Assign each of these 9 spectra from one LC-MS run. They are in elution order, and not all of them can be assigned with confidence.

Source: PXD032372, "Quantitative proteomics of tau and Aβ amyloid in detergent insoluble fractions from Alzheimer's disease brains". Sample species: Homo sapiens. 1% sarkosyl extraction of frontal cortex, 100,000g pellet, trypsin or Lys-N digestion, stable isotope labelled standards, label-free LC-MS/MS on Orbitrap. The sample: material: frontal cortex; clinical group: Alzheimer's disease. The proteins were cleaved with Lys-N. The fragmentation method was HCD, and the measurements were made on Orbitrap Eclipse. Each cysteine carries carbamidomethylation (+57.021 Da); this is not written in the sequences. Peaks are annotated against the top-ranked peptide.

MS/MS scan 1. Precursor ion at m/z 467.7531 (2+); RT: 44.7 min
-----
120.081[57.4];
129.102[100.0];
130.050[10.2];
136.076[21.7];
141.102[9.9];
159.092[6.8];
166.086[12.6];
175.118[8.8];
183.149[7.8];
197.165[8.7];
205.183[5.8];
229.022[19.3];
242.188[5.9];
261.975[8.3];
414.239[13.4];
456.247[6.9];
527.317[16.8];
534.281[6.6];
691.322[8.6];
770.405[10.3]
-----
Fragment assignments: 120.081 (immonium F), 166.086 (y1), 414.239 (b4), 527.317 (b5)
Suggested sequence: KEGVIQNF - probable

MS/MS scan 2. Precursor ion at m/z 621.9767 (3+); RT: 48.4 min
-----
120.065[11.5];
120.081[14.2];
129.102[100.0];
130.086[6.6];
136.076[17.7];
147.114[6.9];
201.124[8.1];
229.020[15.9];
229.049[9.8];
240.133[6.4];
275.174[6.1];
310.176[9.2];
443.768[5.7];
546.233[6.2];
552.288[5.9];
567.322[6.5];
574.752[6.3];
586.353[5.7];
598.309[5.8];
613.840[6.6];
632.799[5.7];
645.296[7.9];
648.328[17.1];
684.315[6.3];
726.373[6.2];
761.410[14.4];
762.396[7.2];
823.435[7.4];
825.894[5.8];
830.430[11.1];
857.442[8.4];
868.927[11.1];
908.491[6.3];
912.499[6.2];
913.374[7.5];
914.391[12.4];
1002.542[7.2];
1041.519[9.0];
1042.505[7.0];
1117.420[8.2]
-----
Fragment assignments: 129.102 (y1-H2O), 130.086 (y1-NH3), 136.076 (immonium Y), 147.114 (y1), 310.176 (y2), 684.315 (y6), 823.435 (b7), 913.374 (y8)
Suggested sequence: KSLYSMIKNDTSGEYK - probable

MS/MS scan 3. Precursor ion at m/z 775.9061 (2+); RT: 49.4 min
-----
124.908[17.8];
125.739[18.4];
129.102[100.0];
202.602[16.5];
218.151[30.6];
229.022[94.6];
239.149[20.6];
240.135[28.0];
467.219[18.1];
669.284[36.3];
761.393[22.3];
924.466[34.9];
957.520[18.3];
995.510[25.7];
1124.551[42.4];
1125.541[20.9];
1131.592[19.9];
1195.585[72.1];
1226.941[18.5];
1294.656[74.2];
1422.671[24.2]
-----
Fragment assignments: 129.102 (y1-H2O), 218.151 (y2), 239.149 (b2-H2O), 240.135 (b2-NH3), 761.393 (y7), 924.466 (y8), 995.510 (y9), 1124.551 (y10), 1131.592 (b10), 1195.585 (y11), 1294.656 (y12)
Suggested sequence: KQVAEAYEVLSDAK - secure

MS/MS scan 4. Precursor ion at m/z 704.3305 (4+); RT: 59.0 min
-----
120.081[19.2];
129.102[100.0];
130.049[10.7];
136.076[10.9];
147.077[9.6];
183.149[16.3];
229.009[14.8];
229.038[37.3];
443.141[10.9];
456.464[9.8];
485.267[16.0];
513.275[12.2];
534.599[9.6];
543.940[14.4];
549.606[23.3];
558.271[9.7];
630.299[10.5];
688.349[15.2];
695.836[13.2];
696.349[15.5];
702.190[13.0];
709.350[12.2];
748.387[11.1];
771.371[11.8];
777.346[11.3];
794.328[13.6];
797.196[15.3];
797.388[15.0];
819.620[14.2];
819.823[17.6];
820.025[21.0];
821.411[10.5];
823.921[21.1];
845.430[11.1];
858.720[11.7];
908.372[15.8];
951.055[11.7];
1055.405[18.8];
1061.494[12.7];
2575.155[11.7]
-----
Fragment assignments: 120.081 (immonium F), 136.076 (immonium Y), 485.267 (b4), 549.606 (b13^3+), 696.349 (b11-NH3^2+), 777.346 (y18^3+), 794.328 (y6), 908.372 (y7), 1055.405 (y8)
Suggested sequence: KLQDPFSLYRCHTIM[Oxidation]NCTRTCP - uncertain

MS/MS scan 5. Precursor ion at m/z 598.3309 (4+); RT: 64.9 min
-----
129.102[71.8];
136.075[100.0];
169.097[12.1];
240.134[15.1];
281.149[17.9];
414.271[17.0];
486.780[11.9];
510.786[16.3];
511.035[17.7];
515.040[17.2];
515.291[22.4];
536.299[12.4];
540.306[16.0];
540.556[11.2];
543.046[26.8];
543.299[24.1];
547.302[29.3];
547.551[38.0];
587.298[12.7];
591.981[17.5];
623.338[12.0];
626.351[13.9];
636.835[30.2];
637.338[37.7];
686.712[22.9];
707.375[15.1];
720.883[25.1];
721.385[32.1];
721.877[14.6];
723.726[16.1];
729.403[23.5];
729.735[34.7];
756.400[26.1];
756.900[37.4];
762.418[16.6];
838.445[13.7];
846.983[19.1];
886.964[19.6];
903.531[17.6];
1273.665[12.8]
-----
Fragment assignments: 414.271 (b4), 626.351 (b6), 729.403 (b20^3+), 729.735 (b20^3+ isotope), 762.418 (b21^3+), 846.983 (b16^2+), 903.531 (b17^2+)
Suggested sequence: KATLPDADKERLAILGIHNEVS - probable

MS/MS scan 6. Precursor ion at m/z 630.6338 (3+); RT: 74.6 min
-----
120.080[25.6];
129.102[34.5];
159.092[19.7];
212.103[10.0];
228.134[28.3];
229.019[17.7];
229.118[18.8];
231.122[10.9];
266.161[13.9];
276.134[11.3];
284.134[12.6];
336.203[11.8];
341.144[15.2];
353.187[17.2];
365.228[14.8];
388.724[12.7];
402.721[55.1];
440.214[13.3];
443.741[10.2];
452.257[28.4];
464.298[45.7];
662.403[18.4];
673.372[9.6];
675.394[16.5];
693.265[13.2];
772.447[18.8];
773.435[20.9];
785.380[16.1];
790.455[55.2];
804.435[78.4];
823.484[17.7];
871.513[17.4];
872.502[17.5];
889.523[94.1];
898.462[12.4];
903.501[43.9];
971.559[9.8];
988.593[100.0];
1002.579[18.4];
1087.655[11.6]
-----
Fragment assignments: 159.092 (immonium W), 284.134 (y2), 693.265 (y5), 785.380 (b7), 898.462 (b8)
Suggested sequence: KIAENNDLLWMDYHQ - probable
Probably mixed in: KHVVPNEVVVQRLFQV/3 at m/z 631.03, with 266.161 (b2), 365.228 (b3), 464.298 (b4), 662.403 (y5), 675.394 (b6), 790.455 (y6), 804.435 (b7), 889.523 (y7), 903.501 (b8), 988.593 (y8), 1002.579 (b9), 1087.655 (y9)

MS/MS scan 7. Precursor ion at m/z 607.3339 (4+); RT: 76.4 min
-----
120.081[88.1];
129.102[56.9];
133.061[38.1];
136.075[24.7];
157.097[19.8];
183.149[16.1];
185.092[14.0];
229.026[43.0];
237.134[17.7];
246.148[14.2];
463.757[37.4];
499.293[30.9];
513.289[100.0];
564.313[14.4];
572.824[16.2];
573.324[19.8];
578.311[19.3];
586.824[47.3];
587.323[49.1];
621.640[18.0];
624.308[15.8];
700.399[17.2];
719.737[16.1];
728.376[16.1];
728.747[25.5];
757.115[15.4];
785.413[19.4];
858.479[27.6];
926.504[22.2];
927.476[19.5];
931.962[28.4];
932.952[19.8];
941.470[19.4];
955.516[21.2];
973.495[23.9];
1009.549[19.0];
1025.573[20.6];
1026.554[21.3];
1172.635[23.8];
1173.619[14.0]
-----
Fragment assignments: 120.081 (immonium F), 133.061 (y2), 246.148 (y3), 463.757 (b8^2+), 513.289 (b9^2+), 578.311 (b10-NH3^2+), 586.824 (b10^2+), 587.323 (b10^2+ isotope), 858.479 (y9), 926.504 (b8), 973.495 (y10), 1025.573 (b9), 1172.635 (b10)
Suggested sequence: KERPTSLNVFPLADGTVRAQIGG - probable

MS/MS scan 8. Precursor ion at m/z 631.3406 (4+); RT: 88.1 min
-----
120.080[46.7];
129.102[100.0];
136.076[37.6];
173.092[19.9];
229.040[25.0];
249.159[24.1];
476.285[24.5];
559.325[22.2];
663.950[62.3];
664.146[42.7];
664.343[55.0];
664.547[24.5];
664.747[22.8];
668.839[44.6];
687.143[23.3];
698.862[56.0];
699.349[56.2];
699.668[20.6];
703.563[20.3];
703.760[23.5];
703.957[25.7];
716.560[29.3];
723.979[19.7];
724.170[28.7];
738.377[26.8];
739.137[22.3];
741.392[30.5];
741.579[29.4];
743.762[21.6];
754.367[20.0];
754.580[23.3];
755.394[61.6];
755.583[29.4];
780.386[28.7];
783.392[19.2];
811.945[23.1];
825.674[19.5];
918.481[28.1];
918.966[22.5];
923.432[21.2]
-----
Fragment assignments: 120.080 (immonium F), 698.862 (b12^2+), 755.394 (b13^2+), 811.945 (b14^2+)
Suggested sequence: KFRGHLDNISNNLLIGAINIENG - uncertain

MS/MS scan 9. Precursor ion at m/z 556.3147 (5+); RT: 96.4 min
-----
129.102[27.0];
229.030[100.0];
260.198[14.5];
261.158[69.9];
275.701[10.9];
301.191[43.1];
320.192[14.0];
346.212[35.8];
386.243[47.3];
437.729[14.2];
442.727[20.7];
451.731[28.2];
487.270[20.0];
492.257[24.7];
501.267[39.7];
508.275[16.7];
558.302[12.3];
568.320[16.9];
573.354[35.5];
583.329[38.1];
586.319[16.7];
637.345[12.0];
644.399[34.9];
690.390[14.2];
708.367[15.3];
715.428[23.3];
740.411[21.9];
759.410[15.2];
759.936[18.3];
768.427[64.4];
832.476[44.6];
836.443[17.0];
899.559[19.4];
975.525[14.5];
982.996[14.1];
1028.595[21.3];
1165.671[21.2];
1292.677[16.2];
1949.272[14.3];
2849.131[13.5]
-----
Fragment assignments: 129.102 (y1-H2O), 260.198 (y2), 442.727 (b8-H2O^2+), 451.731 (b8^2+), 492.257 (b9-H2O^2+), 501.267 (b9^2+), 573.354 (y5), 583.329 (y11^2+), 586.319 (b11^2+), 644.399 (y6), 690.390 (y13^2+), 715.428 (y7), 759.410 (b23^3+), 759.936 (y15-NH3^2+), 832.476 (y17^2+), 899.559 (y9), 975.525 (b19^2+), 1028.595 (y10), 1165.671 (y11)
Suggested sequence: KSKDDQVTVIGAGVTLHEALAAAELLK - secure